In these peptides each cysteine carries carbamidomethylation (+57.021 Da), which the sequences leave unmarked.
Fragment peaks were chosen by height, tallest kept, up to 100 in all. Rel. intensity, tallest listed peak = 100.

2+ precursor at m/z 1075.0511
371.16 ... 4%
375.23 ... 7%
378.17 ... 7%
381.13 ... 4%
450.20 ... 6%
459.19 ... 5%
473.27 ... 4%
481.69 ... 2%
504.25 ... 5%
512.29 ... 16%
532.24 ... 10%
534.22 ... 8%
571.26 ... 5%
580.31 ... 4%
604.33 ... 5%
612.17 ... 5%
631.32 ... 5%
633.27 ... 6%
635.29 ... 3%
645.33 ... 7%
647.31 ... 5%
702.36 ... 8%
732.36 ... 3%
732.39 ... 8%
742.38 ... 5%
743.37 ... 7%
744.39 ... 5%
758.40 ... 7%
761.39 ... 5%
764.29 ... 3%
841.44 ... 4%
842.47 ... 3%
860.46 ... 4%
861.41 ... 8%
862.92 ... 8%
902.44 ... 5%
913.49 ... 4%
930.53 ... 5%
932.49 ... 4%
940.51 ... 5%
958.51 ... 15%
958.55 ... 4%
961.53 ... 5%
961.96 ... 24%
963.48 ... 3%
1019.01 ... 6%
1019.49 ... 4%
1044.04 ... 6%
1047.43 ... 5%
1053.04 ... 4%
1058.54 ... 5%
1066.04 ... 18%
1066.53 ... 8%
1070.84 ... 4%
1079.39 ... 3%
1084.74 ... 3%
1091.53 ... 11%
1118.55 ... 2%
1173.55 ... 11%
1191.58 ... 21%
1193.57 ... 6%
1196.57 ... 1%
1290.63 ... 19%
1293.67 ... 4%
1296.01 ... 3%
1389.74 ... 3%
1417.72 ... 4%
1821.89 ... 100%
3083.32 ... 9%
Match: LLTPGDYVVTASAEGYHTVR
Probability correct: 0.99
Modified residues: none | Molecular formula: C96H149N25O31 | Calculated mass: 2148.0851 Da | Mass error: +1.2 ppm | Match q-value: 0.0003 | Protein: Probable carboxypeptidase X1 (Cpxm1, Q9Z100) | Location: 652-671 | Taxon: Mus musculus | Observed mass: 2148.088 Da | Order taken from the database: G5-V8, T10-A11, S12-A13, G15-Y16, T18-R20
Annotation: 1821.89: y(17); 961.96: y(18)^2; 1191.58: y(11); 1290.63: y(12); 1066.04: parent-H2O^2; 512.29: y(4); 958.51: b(9); 1173.55: y(11)-H2O; 532.24: int PGDYV; 862.92: y(16)^2; 732.39: y(6); 1066.53: parent-NH3^2; 861.41: y(7); 378.17: int DYV; 375.23: y(3); 742.38: b(7)-H2O; 902.44: y(17)-H2O^2; 940.51: b(9)-H2O; 1019.49: y(9); 1417.72: b(14); 841.44: b(8)-H2O

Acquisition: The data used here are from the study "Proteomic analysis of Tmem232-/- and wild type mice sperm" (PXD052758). Sample origin: Mus musculus. Experimental condition: material: sperm from caudal epididymis; time: 8 weeks old; multiplexed genotypes: Tmem232 knockout and wild type. The peptides come from proteins digested with trypsin. The instrument was timsTOF Pro. Peaks come from MaxQuant's processed lists, in which most multiply charged fragments are given as 1+.